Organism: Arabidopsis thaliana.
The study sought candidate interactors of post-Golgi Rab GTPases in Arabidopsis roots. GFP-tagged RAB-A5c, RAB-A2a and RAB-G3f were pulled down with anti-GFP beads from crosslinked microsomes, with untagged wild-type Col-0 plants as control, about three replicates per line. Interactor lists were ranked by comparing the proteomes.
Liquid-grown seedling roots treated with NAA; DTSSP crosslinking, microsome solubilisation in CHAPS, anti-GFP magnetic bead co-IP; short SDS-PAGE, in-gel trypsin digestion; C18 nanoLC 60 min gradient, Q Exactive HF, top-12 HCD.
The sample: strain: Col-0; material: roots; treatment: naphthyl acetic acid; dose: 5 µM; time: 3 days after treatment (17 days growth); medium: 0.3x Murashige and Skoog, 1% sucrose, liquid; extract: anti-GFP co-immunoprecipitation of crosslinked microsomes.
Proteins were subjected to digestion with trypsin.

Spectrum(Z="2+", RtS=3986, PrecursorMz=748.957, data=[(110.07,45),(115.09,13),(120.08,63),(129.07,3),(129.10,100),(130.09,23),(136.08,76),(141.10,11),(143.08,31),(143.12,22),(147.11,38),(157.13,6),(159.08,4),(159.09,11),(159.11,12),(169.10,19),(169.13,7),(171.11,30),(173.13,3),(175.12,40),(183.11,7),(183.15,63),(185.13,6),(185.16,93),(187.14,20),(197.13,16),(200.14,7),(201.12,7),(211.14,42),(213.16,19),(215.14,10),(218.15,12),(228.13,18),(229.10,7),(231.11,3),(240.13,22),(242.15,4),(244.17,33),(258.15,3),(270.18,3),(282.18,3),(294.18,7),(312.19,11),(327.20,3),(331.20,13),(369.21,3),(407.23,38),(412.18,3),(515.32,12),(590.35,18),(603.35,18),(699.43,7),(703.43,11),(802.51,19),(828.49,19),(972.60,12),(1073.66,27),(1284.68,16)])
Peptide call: AAAPLTGIVLGTTIAK (near certain, 99%)
Elemental formula: C68H121N17O20; Backbone bonds with an ion: 8 of 15; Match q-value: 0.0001
Assigned peaks: 147.11 y1, 218.15 y2, 590.35 y6, 703.43 y7, 802.51 y8, 972.60 y10, 1073.66 y11, 143.08 b2, 129.10 y1-H2O, 130.09 y1-NH3, 200.14 y2-H2O, 201.12 y2-NH3, 515.32 y5-H2O, 115.09 a2
Looks chimeric with: VIGGDNIEAILASPK (2+), giving 213.16 b2, 244.17 y2, 270.18 b3, 327.20 b4, 331.20 y3, 1284.68 y13